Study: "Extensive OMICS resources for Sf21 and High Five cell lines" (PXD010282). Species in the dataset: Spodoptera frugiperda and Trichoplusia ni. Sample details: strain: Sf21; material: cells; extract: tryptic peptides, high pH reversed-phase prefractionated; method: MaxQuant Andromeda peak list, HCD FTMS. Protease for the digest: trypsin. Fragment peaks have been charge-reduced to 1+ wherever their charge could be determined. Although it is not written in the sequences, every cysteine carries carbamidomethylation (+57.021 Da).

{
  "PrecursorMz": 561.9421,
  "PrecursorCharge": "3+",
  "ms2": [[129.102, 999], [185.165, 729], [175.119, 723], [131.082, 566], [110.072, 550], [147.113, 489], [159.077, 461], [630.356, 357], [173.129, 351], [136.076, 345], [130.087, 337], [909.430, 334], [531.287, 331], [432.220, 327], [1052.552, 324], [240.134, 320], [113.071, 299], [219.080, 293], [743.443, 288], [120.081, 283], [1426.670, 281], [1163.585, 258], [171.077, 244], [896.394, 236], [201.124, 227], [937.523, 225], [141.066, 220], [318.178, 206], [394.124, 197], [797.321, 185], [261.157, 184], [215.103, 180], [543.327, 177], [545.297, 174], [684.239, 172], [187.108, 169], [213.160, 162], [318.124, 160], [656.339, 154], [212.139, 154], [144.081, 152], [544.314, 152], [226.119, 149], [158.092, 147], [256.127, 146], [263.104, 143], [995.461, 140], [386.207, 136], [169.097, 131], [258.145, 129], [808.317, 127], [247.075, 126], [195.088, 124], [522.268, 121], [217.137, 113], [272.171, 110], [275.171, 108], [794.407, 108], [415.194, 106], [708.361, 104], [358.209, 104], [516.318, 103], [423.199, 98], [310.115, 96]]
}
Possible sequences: {"GTVDMQDGHLVVNGNK": "high, 99%"}
Mods: none
Calculated mass: 1682.8046 Da
Precursor mass error: -0.1 ppm
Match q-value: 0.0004
From protein: Glyceraldehyde-3-phosphate dehydrogenase (GAPDH, M4Q0P2)
Location: 55-70
Organism: Spodoptera frugiperda
Observed mass: 1682.804 Da
Order not fixed by the main ion series: G1-T2, D4-Q6, G8-H9
Fragment annotation: 110.07 immonium H | 129.10 y1-H2O | 130.09 y1-NH3 | 131.08 y2 2+ | 141.07 b2-H2O | 147.11 y1 | 159.08 b2 | 240.13 b3-H2O | 258.15 b3 | 261.16 y2 | 310.12 internal DGH | 318.18 y3 | 415.19 y4-NH3 | 423.20 internal DGHL | 432.22 y4 | 531.29 y5 | 630.36 y6 | 743.44 y7 | 937.52 y9 | 1052.55 y10 | 1163.59 y11-NH3 | 1426.67 y13